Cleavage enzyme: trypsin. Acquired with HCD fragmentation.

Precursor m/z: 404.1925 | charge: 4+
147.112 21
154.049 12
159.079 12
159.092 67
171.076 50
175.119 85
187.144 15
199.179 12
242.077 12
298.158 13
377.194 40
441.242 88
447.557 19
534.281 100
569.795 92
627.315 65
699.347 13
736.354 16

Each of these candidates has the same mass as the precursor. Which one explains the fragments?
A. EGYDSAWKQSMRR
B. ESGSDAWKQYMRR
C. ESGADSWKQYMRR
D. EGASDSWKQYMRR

Answer: B (ESGSDAWKQYMRR). The counts of b and y ions that match are 1 for A, 8 for B, 6 for C and 4 for D.

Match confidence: almost certain, 99%
Assignments: 175.119 = y1, 377.194 = y5^2, 441.242 = y6^2, 534.281 = y7^2, 569.795 = y8^2, 627.315 = y9^2, 447.557 = y10^3, 699.347 = y11^2, 736.354 = y5-NH3, 159.092 = immonium W